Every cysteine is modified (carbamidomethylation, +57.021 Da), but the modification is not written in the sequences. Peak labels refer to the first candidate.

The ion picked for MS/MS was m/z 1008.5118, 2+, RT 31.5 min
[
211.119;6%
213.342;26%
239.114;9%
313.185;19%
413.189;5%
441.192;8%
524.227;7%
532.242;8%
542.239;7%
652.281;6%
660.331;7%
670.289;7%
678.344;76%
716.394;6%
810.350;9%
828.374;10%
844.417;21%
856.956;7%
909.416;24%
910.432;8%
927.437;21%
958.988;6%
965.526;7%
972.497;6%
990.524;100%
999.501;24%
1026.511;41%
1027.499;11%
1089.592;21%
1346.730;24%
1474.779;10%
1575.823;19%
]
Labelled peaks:
678.344: y6
990.524: y9 +PSK
1089.592: y10 +V
1346.730: y13 +GTV
1474.779: y14 +Q
1575.823: y15 +T
856.956: y16(2+) +H
441.192: b4
542.239: b5 +T
670.289: b6 +Q
828.374: b8 +GT
927.437: b9 +V
1026.511: b10 +V
660.331: y6-H2O
972.497: y9-H2O
524.227: b5-H2O
652.281: b6-H2O
810.350: b8-H2O
909.416: b9-H2O
999.501: precursor-H2O(2+)
211.119: internal-TH-CO
239.114: internal-TH
313.185: internal-PSK
532.242: internal-PFSAE
Putative IDs:
1) MATHTQGTVVPSKPFSAEK: 90%
Modifications: none
Elemental formula: C88H142N24O28S
Calculated mass: 2015.0146 Da
Mass error: -2.8 ppm
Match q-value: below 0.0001

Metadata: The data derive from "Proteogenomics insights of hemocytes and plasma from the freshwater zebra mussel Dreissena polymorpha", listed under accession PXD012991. Material from Dreissena polymorpha was analysed. The protein sample was treated with trypsin for digestion. Instrument = Q Exactive.